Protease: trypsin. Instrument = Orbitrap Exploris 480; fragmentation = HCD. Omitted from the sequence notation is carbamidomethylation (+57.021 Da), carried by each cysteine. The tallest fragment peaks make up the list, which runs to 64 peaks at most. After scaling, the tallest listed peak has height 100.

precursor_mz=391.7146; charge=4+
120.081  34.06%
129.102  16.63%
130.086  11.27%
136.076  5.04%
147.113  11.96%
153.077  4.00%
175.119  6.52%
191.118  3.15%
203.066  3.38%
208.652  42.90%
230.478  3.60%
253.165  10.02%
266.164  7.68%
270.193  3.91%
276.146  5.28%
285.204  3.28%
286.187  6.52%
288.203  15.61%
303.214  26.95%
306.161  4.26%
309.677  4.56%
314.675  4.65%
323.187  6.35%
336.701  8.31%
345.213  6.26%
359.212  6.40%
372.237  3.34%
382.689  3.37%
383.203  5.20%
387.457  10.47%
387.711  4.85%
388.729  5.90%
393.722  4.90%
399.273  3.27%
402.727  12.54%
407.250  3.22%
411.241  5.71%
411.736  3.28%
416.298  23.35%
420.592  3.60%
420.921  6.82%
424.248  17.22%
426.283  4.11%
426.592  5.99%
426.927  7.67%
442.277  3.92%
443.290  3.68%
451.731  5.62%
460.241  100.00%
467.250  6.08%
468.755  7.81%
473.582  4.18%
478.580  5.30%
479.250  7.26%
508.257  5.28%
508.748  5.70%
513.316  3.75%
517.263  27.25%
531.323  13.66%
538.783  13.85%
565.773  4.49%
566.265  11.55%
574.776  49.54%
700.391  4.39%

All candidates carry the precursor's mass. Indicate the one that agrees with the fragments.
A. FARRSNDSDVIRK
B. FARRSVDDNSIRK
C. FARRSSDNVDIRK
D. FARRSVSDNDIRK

FARRSVSDNDIRK (D). Ion types: b and y; matched: 10 for A, 10 for B, 9 for C and 12 for D.

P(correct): 99%
Assigned peaks:
* 460.24 = b8^2
* 574.78 = b10^2
* 208.65 = y3^2
* 120.08 = immonium F
* 517.26 = b9^2
* 303.21 = y2
* 416.30 = y3
* 129.10 = y1-H2O
* 402.73 = b7^2
* 147.11 = y1
* 566.27 = b10-NH3^2
* 130.09 = y1-NH3
* 387.46 = precursor-NH3^4
* 266.16 = b4^2
* 286.19 = y2-NH3
* 359.21 = b6^2
* 323.19 = y5^2
* 508.75 = b9-NH3^2
* 451.73 = b8-NH3^2
* 508.26 = b9-H2O^2
* 393.72 = b7-H2O^2
* 387.71 = precursor-NH3^4 13C
* 314.68 = y5-NH3^2
* 309.68 = b5^2
* 565.77 = b10-H2O^2
* 700.39 = b6-NH3
* 270.19 = int. IR
* 513.32 = y4-H2O
* 203.07 = int. SD
* 285.20 = y2-H2O
* 399.27 = y3-NH3
* 191.12 = a2